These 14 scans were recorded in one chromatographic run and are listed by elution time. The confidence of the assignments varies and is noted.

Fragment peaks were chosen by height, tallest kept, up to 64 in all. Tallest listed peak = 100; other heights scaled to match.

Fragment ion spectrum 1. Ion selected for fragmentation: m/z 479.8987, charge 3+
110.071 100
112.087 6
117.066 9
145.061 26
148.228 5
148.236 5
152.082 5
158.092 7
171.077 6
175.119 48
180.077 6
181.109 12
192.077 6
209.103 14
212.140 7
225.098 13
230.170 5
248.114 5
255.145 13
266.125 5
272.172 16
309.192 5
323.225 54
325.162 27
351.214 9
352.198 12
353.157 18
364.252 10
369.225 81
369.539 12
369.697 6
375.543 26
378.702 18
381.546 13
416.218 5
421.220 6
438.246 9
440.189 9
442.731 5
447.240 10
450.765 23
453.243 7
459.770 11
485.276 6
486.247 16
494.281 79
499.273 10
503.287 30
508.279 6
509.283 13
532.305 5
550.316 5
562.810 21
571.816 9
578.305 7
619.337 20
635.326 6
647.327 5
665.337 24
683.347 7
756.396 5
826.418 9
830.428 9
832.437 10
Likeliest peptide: [TMTpro]-SGAHSSAS[Phospho]PPR
Confidence: 75%
Also possible: [TMTpro]-SGAHS[Phospho]SASPPR (prob. 15%); [TMTpro]-SGAHSS[Phospho]ASPPR (prob. 5%)
Too few site-determining ions to place the modification firmly.
Measured neutral mass: 1436.674 Da
Annotated peaks, assuming the first: 110.07 [H immonium], 369.23 [y3], 175.12 [y1], 353.16 [int GAHS], 486.25 [b8-H3PO4^2], 272.17 [y2], 509.28 [y5-H3PO4], 255.15 [y2-NH3], 352.20 [y3-NH3], 364.25 [a1], 447.24 [parent-H3PO4^3], 351.21 [y3-H2O], 438.25 [y4-H3PO4], 158.09 [y1-NH3], 683.35 [y7-H3PO4], 112.09 [R-NH3 immonium], 442.73 [b7-H2O^2], 416.22 [b6^2], 266.13 [int GAH]

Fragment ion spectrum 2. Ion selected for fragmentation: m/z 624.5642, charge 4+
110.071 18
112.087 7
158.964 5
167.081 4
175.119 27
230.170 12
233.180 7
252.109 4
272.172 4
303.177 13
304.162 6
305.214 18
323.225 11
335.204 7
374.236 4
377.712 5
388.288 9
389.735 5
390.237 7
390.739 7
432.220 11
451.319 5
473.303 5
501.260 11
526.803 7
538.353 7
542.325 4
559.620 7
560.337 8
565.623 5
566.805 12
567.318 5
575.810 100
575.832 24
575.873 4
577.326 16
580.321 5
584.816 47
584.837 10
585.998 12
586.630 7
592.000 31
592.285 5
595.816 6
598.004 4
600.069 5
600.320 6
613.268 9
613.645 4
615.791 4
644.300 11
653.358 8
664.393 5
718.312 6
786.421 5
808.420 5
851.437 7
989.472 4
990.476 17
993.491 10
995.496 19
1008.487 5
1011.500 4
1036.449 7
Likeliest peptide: [TMTpro]-S[Phospho]VSHGSNHTQK[TMTpro]PDEQR
Confidence: 90%
Also possible: [TMTpro]-SVS[Phospho]HGSNHTQK[TMTpro]PDEQR (prob. 10%)
Too few site-determining ions to place the modification firmly.
PTMs: a TMTpro tag on the N-terminus, phosphorylation on S1 and a TMTpro tag on K11 | Measured neutral mass: 2494.228 Da
Annotated peaks, assuming the first: 175.12 [y1], 110.07 [H immonium], 305.21 [cleaved tag], 303.18 [y2], 432.22 [y3], 644.30 [y5], 653.36 [y8^2], 560.34 [b3-H3PO4], 1036.45 [b7-NH3], 112.09 [R-NH3 immonium], 600.32 [parent-H3PO4^4 isotope], 473.30 [b2-H3PO4], 377.71 [b5-H3PO4^2], 600.07 [parent-H3PO4^4]

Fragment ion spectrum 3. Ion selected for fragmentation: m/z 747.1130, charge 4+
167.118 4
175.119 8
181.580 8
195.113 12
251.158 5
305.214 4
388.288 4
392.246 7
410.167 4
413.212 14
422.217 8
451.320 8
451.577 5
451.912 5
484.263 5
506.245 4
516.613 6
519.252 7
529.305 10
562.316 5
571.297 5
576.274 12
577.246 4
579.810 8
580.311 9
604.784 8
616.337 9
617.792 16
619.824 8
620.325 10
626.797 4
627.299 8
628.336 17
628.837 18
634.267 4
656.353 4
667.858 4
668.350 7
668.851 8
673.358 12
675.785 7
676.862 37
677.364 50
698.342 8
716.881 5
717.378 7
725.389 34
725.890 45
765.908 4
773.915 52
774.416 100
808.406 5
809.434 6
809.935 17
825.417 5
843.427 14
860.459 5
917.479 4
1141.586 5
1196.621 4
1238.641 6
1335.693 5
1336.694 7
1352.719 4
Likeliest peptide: [TMTpro]-SHSGTS[Phospho]PDNTAPPPPPPRPQPSHSR
Confidence: 85%
Also possible: [TMTpro]-SHSGT[Phospho]SPDNTAPPPPPPRPQPSHSR (prob. 10%)
Too few site-determining ions to place the modification firmly.
PTMs: a TMTpro tag on the N-terminus and phosphorylation on S6 | Measured neutral mass: 2984.423 Da
Annotated peaks, assuming the first: 773.92 [y14^2], 677.36 [y12^2 isotope], 725.89 [y13^2 isotope], 676.86 [y12^2], 725.39 [y13^2], 628.84 [y11^2 isotope], 628.34 [y11^2], 843.43 [b6-H3PO4], 195.11 [int PP], 673.36 [b4], 529.31 [b2], 620.33 [y11-NH3^2 isotope], 616.34 [b3], 580.31 [y10^2 isotope], 175.12 [y1], 668.85 [y12-NH3^2 isotope], 579.81 [y10^2], 619.82 [y11-NH3^2], 422.22 [b6-H3PO4^2], 717.38 [y13-NH3^2 isotope], 392.25 [b1], 675.79 [b10-H2O^2], 668.35 [y12-NH3^2], 1336.69 [y12-NH3 isotope], 1238.64 [y11-NH3], 809.43 [y15^2], 1141.59 [y10-NH3], 571.30 [y10-NH3^2], 451.91 [y12^3 isotope], 1335.69 [y12-NH3], 716.88 [y13-NH3^2], 808.41 [y7], 451.58 [y12^3], 1352.72 [y12], 305.21 [cleaved tag], 634.27 [b9^2], 167.12 [int PP-CO], 577.25 [b8^2], 667.86 [y12-H2O^2]

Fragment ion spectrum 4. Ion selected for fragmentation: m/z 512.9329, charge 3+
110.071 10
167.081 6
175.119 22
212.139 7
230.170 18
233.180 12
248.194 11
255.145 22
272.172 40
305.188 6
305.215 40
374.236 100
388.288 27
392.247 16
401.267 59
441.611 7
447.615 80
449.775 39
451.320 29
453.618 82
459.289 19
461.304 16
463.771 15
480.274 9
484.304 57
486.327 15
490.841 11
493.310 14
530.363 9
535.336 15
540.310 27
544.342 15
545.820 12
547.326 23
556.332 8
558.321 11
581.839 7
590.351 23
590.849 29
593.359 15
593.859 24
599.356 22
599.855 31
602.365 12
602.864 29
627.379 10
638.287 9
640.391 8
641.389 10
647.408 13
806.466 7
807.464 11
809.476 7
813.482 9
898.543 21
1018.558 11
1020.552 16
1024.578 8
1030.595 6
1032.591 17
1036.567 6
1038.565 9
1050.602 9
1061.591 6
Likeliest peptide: [TMTpro]-S[Phospho]PS[Phospho]PK[TMTpro]PR
Confidence: 99%
PTMs: a TMTpro tag on the N-terminus, phosphorylation on S1, phosphorylation on S3 and a TMTpro tag on K5 | Measured neutral mass: 1535.777 Da
Annotated peaks: 401.27 [y4^2], 484.30 [y6-H3PO4^2], 272.17 [y2], 305.22 [cleaved tag], 255.15 [y2-NH3], 175.12 [y1], 480.27 [parent-H3PO4^3], 638.29 [b3-H3PO4]

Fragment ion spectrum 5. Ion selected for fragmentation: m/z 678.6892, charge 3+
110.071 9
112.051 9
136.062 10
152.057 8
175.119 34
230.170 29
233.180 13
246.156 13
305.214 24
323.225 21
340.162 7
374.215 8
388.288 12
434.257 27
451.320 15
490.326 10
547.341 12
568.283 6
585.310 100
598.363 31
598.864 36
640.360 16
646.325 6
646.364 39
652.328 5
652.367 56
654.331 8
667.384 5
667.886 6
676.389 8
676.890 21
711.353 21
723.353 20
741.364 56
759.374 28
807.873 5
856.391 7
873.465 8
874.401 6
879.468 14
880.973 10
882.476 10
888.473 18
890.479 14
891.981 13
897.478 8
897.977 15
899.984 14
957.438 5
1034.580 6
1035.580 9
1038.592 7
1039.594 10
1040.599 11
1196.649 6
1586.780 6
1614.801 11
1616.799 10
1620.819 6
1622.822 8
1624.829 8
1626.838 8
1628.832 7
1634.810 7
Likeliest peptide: [TMTpro]-ELK[TMTpro]TDSS[Phospho]PNQAR
Confidence: 90%
PTMs: a TMTpro tag on the N-terminus, a TMTpro tag on K3 and phosphorylation on S7 | Measured neutral mass: 2033.046 Da
Annotated peaks: 585.31 [y5], 741.36 [y7-H3PO4], 598.86 [b5^2 isotope], 175.12 [y1], 598.36 [b5^2], 434.26 [b1], 305.21 [cleaved tag], 246.16 [y2], 547.34 [b2], 490.33 [b3^2], 374.22 [y3], 676.39 [b7-H3PO4^2], 654.33 [y6-H3PO4], 856.39 [y8-H3PO4], 340.16 [int PNQ], 568.28 [y5-NH3], 957.44 [y9-H3PO4]

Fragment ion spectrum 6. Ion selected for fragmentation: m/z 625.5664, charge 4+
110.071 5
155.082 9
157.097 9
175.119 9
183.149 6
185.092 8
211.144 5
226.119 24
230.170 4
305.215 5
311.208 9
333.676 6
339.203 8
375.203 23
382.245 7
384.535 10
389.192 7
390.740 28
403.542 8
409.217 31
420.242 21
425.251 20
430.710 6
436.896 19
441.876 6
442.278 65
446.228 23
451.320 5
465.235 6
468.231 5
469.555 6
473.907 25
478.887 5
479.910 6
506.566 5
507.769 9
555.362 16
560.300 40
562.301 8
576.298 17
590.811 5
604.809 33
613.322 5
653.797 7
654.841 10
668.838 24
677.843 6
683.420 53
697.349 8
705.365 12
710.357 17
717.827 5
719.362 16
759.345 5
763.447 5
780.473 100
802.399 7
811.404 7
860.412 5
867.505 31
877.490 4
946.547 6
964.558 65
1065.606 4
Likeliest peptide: [TMTpro]-DAS[Phospho]PGRGSHGQTPSPGALPLGR
Confidence: 98%
PTMs: a TMTpro tag on the N-terminus and phosphorylation on S3 | Measured neutral mass: 2498.236 Da
Annotated peaks: 780.47 [y8], 964.56 [y10], 442.28 [y4], 683.42 [y7], 560.30 [b3-H3PO4], 604.81 [b10-H3PO4^2], 867.51 [y9], 390.74 [y8^2], 668.84 [b11-H3PO4^2], 226.12 [int PGA], 420.24 [b1], 425.25 [y4-NH3], 576.30 [b9-H3PO4^2], 719.36 [b12-H3PO4^2], 555.36 [y5], 155.08 [int PG], 157.10 [int PS-CO], 175.12 [y1], 507.77 [b8-H3PO4^2], 185.09 [int PS], 339.20 [int PGAL], 653.80 [b10^2], 811.40 [b14-H3PO4^2], 183.15 [int LP-CO], 946.55 [y10-H2O], 110.07 [H immonium], 759.35 [b12-H2O^2], 211.14 [int LP], 305.22 [cleaved tag], 478.89 [b11^3], 763.45 [y8-NH3], 717.83 [b11^2], 1065.61 [y11]

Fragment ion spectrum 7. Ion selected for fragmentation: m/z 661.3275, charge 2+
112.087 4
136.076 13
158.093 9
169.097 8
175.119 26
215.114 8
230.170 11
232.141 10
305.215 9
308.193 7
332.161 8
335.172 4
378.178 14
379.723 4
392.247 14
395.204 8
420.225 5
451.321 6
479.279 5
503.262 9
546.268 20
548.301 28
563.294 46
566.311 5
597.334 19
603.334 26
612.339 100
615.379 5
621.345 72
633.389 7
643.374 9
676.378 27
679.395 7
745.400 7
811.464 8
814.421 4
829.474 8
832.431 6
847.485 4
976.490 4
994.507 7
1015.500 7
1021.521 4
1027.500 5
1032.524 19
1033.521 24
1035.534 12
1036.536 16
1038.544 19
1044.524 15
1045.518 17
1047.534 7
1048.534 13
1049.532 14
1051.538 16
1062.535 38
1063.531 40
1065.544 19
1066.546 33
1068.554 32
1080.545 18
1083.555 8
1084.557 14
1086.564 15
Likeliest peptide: [TMTpro]-SSS[Phospho]LPAYGR
Confidence: 98%
PTMs: a TMTpro tag on the N-terminus and phosphorylation on S3 | Measured neutral mass: 1320.640 Da
Annotated peaks: 612.34 [parent-H3PO4^2], 563.29 [y5], 548.30 [b3-H3PO4], 676.38 [y6], 175.12 [y1], 546.27 [y5-NH3], 378.18 [y3-NH3], 392.25 [b1], 136.08 [Y immonium], 232.14 [y2], 305.22 [cleaved tag], 158.09 [y1-NH3], 395.20 [y3], 215.11 [y2-NH3], 332.16 [int PAY], 829.47 [b6-H3PO4], 745.40 [y7-H3PO4], 832.43 [y8-H3PO4], 479.28 [b2], 112.09 [R-NH3 immonium]

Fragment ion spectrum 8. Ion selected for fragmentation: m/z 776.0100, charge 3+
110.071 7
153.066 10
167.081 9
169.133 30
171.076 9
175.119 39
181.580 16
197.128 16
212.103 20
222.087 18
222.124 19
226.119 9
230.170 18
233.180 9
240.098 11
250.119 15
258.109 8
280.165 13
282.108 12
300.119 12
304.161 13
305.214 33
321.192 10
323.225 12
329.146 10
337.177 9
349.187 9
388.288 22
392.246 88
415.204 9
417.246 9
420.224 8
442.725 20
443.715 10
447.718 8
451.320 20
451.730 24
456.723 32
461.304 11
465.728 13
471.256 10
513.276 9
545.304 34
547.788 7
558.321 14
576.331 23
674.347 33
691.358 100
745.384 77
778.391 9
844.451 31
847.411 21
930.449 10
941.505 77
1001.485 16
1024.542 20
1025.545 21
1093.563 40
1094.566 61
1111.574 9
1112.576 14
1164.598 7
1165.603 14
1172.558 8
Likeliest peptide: [TMTpro]-SPSDSS[Phospho]TAST[Phospho]PVAEQIER
Confidence: 60%
Also possible: [TMTpro]-SPSDSST[Phospho]AST[Phospho]PVAEQIER (prob. 25%); [TMTpro]-SPSDSS[Phospho]TAS[Phospho]TPVAEQIER (prob. 5%)
Too few site-determining ions to place the modification firmly.
Measured neutral mass: 2325.008 Da
Annotated peaks, assuming the first: 691.36 [b4], 392.25 [b1], 745.38 [y6], 941.51 [y8], 175.12 [y1], 545.30 [y4], 305.21 [cleaved tag], 674.35 [y5], 844.45 [y7], 169.13 [int PV-CO], 576.33 [b3], 847.41 [b6-H3PO4], 1025.55 [y9-H3PO4 isotope], 1024.54 [y9-H3PO4], 197.13 [int PV], 558.32 [b3-H2O], 304.16 [y2], 300.12 [int PSD], 282.11 [int PSD-H2O], 240.10 [int EQ-H2O], 461.30 [a2], 329.15 [int AEQ], 471.26 [y8^2], 1111.57 [y10-H3PO4], 778.39 [b5], 417.25 [y3], 258.11 [int EQ]

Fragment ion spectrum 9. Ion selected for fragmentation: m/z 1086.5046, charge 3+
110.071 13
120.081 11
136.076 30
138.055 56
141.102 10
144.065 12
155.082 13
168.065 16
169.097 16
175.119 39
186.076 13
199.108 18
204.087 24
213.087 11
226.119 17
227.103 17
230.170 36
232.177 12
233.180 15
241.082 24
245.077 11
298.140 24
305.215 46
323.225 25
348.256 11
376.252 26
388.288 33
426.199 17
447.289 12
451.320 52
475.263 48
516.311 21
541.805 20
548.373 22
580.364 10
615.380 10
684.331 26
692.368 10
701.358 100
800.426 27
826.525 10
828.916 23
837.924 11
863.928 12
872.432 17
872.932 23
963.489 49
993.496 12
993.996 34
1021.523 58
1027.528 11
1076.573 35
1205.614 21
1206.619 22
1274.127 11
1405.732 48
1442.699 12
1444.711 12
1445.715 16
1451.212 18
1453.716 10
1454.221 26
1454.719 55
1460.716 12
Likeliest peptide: [TMTpro]-AAS[Phospho]VRQNSATES[Phospho]ADSIEIYVPEAQTR
Confidence: 30%
Also possible: [TMTpro]-AAS[Phospho]VRQNS[Phospho]ATESADSIEIYVPEAQTR (prob. 30%); [TMTpro]-AAS[Phospho]VRQNSAT[Phospho]ESADSIEIYVPEAQTR (prob. 20%); [TMTpro]-AASVRQNS[Phospho]ATES[Phospho]ADSIEIYVPEAQTR (prob. 5%)
Too few site-determining ions to place the modification firmly.
Measured neutral mass: 3256.492 Da
Annotated peaks, assuming the first: 701.36 [y6], 963.49 [y8], 475.26 [y4], 1405.73 [y12], 305.22 [cleaved tag], 175.12 [y1], 1076.57 [y9], 136.08 [Y immonium], 800.43 [y7], 684.33 [y6-NH3], 376.25 [b1], 298.14 [int PEA], 1206.62 [y10 isotope], 1205.61 [y10], 516.31 [b3-H3PO4], 426.20 [int PEAQ], 447.29 [b2], 1442.70 [b24-H3PO4^2], 348.26 [a1], 615.38 [b4-H3PO4]

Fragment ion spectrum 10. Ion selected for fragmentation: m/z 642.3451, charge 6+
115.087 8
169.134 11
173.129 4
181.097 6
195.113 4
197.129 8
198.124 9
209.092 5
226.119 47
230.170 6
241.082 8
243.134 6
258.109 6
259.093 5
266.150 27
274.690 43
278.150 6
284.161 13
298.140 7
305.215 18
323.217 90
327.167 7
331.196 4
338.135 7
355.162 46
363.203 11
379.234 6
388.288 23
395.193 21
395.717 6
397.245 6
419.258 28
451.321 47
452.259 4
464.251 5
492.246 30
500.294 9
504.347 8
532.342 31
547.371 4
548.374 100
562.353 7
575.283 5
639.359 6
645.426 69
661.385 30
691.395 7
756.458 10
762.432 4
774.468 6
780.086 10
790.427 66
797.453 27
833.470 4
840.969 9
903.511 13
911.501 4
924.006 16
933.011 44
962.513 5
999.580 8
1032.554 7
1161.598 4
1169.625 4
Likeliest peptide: [TMTpro]-NLEELEEK[TMTpro]STT[Phospho]PPPAEPVSLPQEPPK[TMTpro]
Confidence: 75%
Also possible: [TMTpro]-NLEELEEK[TMTpro]ST[Phospho]TPPPAEPVSLPQEPPK[TMTpro] (prob. 15%)
Too few site-determining ions to place the modification firmly.
Measured neutral mass: 3848.027 Da
Annotated peaks, assuming the first: 548.37 [y2], 323.22 [y3^2], 645.43 [y3], 790.43 [b4], 451.32 [y1], 226.12 [int PQ], 355.16 [int PQE], 933.01 [b11-H3PO4^2], 274.69 [y2^2], 532.34 [b2], 492.25 [int PPPAE], 661.39 [b3], 419.26 [b1], 266.15 [int PPA], 797.45 [b8^2], 395.19 [int PPAE], 305.22 [cleaved tag], 903.51 [b5], 284.16 [int PVS], 169.13 [int PV-CO], 363.20 [int PPPA], 756.46 [y4-H2O], 840.97 [b9^2], 500.29 [y6^2], 198.12 [int PQ-CO], 241.08 [int EE-H2O], 504.35 [a2], 999.58 [y6], 197.13 [int PV], 562.35 [int EK[TMTpro]], 1032.55 [b6], 691.40 [int EEK[TMTpro]], 298.14 [int PAE], 397.25 [int PVSL], 258.11 [int QE], 243.13 [int LE], 774.47 [y4], 259.09 [int EE], 762.43 [a4], 195.11 [int PP], 1161.60 [b7]

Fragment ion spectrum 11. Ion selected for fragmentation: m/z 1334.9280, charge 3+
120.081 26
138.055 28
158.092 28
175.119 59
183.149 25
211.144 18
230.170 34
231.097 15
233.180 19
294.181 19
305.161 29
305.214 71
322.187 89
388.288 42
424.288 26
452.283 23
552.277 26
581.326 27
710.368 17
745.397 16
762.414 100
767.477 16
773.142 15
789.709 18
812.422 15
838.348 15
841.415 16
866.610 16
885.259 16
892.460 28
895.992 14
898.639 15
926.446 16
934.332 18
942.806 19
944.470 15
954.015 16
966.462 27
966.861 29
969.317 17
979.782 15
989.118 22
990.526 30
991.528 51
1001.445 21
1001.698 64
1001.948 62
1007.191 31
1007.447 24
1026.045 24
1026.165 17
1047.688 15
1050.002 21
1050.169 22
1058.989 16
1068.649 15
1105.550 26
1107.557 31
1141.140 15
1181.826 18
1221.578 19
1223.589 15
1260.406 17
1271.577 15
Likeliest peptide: [TMTpro]-FEEESK[TMTpro]EPVADEEEEDS[Phospho]DDDVEPITEFR
Confidence: 80%
Also possible: [TMTpro]-FEEES[Phospho]K[TMTpro]EPVADEEEEDSDDDVEPITEFR (prob. 10%)
Too few site-determining ions to place the modification firmly.
Measured neutral mass: 4001.762 Da
Annotated peaks, assuming the first: 762.41 [y6], 322.19 [y2], 305.21 [cleaved tag], 175.12 [y1], 990.53 [y8], 305.16 [y2-NH3], 158.09 [y1-NH3], 581.33 [b2], 120.08 [F immonium], 552.28 [y4], 424.29 [a1], 1105.55 [y9], 452.28 [b1], 710.37 [b3], 926.45 [b5]

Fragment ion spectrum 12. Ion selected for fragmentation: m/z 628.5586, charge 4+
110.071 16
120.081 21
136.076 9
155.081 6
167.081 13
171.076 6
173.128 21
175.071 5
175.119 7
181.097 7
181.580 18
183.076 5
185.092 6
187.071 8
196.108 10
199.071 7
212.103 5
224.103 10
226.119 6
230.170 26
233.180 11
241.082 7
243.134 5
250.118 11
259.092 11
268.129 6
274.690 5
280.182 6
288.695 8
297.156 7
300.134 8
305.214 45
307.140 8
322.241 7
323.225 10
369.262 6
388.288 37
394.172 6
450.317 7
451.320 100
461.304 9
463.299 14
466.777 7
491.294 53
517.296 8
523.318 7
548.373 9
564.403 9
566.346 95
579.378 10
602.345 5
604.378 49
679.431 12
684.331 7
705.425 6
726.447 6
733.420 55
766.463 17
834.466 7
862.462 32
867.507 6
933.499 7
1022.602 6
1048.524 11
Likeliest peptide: [TMTpro]-WLEEADSSTGS[Phospho]PTSIDK[TMTpro]
Confidence: 80%
Also possible: [TMTpro]-WLEEADS[Phospho]STGSPTSIDK[TMTpro] (prob. 5%); [TMTpro]-WLEEADSS[Phospho]TGSPTSIDK[TMTpro] (prob. 5%)
Too few site-determining ions to place the modification firmly.
Measured neutral mass: 2510.205 Da
Annotated peaks, assuming the first: 451.32 [y1], 566.35 [y2], 733.42 [b3], 491.29 [b1], 604.38 [b2], 305.21 [cleaved tag], 862.46 [b4], 766.46 [y4], 463.30 [a1], 679.43 [y3], 1048.52 [b6], 259.09 [int EE], 187.07 [int AD], 517.30 [y7-H3PO4^2], 241.08 [int EE-H2O], 933.50 [b5], 834.47 [a4], 867.51 [y5], 705.43 [a3], 175.07 [int SS], 243.13 [int LE]

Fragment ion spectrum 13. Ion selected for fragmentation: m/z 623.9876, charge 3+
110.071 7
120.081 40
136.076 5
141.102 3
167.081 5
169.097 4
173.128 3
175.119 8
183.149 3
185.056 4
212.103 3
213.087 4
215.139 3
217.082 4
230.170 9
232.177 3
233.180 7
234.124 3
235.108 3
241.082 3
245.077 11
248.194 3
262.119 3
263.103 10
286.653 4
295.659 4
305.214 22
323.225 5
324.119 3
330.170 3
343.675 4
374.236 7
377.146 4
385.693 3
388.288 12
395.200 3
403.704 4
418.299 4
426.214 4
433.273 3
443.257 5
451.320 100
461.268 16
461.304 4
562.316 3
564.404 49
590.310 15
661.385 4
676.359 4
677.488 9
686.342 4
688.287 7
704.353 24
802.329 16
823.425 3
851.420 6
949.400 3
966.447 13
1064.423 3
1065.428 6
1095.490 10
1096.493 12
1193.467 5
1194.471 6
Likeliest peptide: [TMTpro]-S[Phospho]SENFDELLK[TMTpro]
Confidence: 80%
Also possible: [TMTpro]-SS[Phospho]ENFDELLK[TMTpro] (prob. 20%)
Too few site-determining ions to place the modification firmly.
Measured neutral mass: 1868.941 Da
Annotated peaks, assuming the first: 451.32 [y1], 564.40 [y2], 120.08 [F immonium], 704.35 [b4-H3PO4], 305.21 [cleaved tag], 802.33 [b4], 461.27 [b2-H3PO4], 590.31 [b3-H3PO4], 966.45 [b6-H3PO4], 1096.49 [b7-H3PO4 isotope], 245.08 [int DE], 1095.49 [b7-H3PO4], 263.10 [int FD], 677.49 [y3], 688.29 [b3], 1194.47 [b7 isotope], 851.42 [b5-H3PO4], 1193.47 [b7], 217.08 [int SE], 377.15 [int NFD], 234.12 [int NF-CO], 1064.42 [b6], 235.11 [int FD-CO], 949.40 [b5], 262.12 [int NF]

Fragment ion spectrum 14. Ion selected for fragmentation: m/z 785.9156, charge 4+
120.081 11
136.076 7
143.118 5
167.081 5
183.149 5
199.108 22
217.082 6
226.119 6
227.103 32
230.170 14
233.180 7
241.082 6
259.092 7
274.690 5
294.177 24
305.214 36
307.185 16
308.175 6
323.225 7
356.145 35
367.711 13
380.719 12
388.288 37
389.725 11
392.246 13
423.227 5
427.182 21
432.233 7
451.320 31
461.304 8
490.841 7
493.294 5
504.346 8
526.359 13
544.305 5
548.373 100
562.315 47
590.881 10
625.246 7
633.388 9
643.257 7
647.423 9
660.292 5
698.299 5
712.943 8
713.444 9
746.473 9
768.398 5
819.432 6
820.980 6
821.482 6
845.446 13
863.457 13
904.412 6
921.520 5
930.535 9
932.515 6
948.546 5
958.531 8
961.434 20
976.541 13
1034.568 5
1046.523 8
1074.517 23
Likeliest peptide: [TMTpro]-STS[Phospho]PFGIPEEASEMLEAK[TMTpro]PK[TMTpro]
Confidence: 98%
PTMs: a TMTpro tag on the N-terminus, phosphorylation on S3, a TMTpro tag on K18 and a TMTpro tag on K20 | Measured neutral mass: 3139.633 Da
Annotated peaks: 548.37 [y2], 562.32 [b3-H3PO4], 305.21 [cleaved tag], 356.15 [int PEE], 227.10 [int PE], 451.32 [y1], 1074.52 [b7], 199.11 [int PE-CO], 427.18 [int PEEA], 961.43 [b6], 863.46 [b6-H3PO4], 392.25 [b1], 526.36 [y4^2], 976.54 [b7-H3PO4], 120.08 [F immonium], 590.88 [y5^2], 633.39 [int EAK[TMTpro]], 713.44 [y7^2 isotope], 647.42 [y6^2], 746.47 [int LEAK[TMTpro]], 712.94 [y7^2], 1046.52 [a7], 504.35 [int AK[TMTpro]], 490.84 [y3^2], 643.26 [int PEEASE], 259.09 [int EE], 241.08 [int EE-H2O], 821.48 [y9^2 isotope], 217.08 [int SE], 904.41 [b5], 820.98 [y9^2], 274.69 [y2^2], 493.29 [b2], 660.29 [b3]

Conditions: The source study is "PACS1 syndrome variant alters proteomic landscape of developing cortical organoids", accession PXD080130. The specimen is from Homo sapiens. Sample details: material: cortical organoids. Digestion enzyme: trypsin. For these measurements the instrument was Orbitrap Fusion Lumos and fragmentation was done by HCD.